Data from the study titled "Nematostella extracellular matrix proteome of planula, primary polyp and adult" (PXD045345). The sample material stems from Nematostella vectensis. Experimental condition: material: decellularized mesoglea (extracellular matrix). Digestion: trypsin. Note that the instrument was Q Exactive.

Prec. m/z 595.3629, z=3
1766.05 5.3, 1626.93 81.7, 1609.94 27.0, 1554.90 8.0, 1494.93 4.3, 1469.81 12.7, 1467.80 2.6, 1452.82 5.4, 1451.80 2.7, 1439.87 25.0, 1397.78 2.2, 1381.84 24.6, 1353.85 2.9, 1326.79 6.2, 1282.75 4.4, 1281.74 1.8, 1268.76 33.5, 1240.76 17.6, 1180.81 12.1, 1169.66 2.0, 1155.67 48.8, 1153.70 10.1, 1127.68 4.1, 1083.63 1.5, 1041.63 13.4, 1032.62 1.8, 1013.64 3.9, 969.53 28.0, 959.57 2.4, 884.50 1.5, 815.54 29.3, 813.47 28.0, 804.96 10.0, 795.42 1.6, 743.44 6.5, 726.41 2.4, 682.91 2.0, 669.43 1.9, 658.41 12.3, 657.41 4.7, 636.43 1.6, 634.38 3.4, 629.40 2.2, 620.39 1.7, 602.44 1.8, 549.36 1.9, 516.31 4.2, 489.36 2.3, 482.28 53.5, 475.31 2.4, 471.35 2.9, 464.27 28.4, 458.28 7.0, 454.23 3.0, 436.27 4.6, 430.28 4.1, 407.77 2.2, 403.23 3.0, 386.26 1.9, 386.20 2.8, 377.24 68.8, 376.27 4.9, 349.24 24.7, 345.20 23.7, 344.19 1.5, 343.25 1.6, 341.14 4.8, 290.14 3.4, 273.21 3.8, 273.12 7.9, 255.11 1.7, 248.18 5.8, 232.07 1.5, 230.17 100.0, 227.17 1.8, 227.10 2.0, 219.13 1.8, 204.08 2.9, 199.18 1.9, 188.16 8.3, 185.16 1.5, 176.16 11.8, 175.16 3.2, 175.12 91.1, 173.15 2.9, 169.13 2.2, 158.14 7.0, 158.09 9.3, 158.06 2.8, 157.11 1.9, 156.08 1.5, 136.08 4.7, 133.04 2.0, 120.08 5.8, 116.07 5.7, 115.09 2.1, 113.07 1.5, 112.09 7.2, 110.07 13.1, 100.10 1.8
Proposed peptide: [TMT6plex]-DLK[TMT6plex]PENILLDR (secure)
Modifications: a TMT 6/10/11-plex tag on the N-terminus and a TMT 6/10/11-plex tag on K3; Elemental formula: C74[13C]8H140N18[15N]2O23; Calculated monoisotopic mass: 1783.0609 Da; Precursor error: +3.3 ppm; Backbone bonds with an ion: 9 of 10; Source protein: Uncharacterized protein (NEMVEDRAFT_v1g230515, A7SM62); Residues: 141-151; Species: Nematostella vectensis; Neutral mass: 1783.067 Da
Identified fragments:
tag ion 230.17
y1 175.12
b6 1155.67
b7 1268.76
b3 815.54
y8 969.53
b10 1609.94
y10 1439.87
b8 1381.84
b1 345.20
a7 1240.76
b5 1041.63
y1-NH3 158.09
y2-NH3 273.12
imm R-NH3 112.09
b2 458.28
y6 743.44
y9 1326.79
internal PEN 341.14
b9 1494.93
y4 516.31
a6 1127.68
a2 430.28
a5 1013.64
y2 290.14
y3 403.23
internal PENI 454.23
a8 1353.85
y3-NH3 386.20
y6-NH3 726.41
y5 629.40
b8-NH3²⁺ 682.91
y1-H2O 157.11